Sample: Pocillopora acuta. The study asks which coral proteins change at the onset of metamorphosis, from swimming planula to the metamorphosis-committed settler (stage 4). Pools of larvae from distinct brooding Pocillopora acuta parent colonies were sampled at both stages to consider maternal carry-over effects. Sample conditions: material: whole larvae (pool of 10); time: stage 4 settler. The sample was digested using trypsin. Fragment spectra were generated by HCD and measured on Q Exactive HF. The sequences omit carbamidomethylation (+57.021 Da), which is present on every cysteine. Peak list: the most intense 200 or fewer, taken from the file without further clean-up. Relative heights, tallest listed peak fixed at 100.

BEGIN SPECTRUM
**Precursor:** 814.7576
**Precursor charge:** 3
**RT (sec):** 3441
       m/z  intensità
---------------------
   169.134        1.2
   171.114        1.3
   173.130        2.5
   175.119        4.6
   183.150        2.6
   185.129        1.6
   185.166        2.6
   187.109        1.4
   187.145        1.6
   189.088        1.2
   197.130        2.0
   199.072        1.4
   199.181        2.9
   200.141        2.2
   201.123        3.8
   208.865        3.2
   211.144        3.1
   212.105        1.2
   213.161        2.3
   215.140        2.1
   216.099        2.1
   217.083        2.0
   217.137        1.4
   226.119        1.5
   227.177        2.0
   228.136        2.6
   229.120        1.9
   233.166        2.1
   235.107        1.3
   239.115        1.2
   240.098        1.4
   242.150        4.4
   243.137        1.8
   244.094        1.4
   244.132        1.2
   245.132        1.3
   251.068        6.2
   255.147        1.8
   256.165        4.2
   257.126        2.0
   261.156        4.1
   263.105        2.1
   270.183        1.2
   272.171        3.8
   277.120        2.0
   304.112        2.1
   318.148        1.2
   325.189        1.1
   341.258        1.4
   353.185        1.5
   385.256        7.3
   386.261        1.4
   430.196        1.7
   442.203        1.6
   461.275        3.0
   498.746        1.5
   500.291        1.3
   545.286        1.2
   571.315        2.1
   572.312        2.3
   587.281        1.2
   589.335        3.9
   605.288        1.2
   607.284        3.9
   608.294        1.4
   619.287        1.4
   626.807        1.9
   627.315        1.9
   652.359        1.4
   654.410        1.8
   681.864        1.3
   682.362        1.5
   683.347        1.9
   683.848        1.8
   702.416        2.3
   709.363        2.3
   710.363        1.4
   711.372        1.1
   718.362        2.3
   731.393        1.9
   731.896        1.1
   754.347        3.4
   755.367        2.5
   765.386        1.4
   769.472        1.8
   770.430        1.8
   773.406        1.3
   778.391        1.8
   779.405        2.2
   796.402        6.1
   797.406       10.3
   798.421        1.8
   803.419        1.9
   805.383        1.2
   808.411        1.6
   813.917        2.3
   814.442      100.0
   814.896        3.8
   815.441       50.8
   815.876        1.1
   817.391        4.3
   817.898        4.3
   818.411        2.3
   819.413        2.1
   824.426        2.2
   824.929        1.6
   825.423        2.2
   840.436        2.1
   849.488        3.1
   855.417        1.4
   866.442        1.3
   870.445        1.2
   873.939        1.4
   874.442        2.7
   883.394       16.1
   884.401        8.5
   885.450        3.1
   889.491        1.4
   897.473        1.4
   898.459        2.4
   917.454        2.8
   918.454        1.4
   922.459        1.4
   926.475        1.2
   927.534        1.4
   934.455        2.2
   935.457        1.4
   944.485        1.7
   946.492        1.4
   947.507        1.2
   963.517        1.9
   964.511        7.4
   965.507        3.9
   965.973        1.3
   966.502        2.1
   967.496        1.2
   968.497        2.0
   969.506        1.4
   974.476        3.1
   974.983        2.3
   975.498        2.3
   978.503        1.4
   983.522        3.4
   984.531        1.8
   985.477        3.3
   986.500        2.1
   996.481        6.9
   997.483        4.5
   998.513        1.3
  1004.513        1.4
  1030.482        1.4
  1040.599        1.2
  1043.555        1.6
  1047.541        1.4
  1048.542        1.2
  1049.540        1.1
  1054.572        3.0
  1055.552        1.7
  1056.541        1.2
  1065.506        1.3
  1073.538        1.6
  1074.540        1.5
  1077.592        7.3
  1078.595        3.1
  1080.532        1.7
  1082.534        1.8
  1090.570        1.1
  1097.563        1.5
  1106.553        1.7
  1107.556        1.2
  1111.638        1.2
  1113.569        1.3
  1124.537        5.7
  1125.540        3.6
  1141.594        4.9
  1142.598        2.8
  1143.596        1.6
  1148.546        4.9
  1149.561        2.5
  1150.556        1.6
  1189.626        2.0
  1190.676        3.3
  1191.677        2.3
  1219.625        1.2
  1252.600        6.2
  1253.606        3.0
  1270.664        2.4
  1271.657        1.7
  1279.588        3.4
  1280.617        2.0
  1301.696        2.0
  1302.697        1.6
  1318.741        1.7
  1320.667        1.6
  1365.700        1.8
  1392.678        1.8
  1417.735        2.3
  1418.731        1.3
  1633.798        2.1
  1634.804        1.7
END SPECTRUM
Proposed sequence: RFSTDFELQQLLDFIQTVNK - near certain
Formula: C111H172N28O34
Matched intensity: 23%
Backbone bonds with an ion: 13 of 19
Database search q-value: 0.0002
Observed mass: 2441.251 Da
Fragment assignments:
261.156  y2
461.275  y4
589.335  y5
702.416  y6
849.488  y7
964.511  y8
1077.592  y9
1190.676  y10
1318.741  y11
607.284  b5
754.347  b6
883.394  b7
442.203  b7++
996.481  b8
498.746  b8++
1124.537  b9
1252.600  b10
626.807  b10++
1365.700  b11
683.347  b11++
797.406  b13++
244.132  y2-NH3
571.315  y5-H2O
572.312  y5-NH3
946.492  y8-H2O
1301.696  y11-NH3
304.112  internal-STD
683.848  b11++ iso1
884.401  b7 iso1
965.507  y8 iso1
966.502  y8 iso2
997.483  b8 iso1
1078.595  y9 iso1
1125.540  b9 iso1
1191.677  y10 iso1
1253.606  b10 iso1
1302.697  y11-NH3 iso1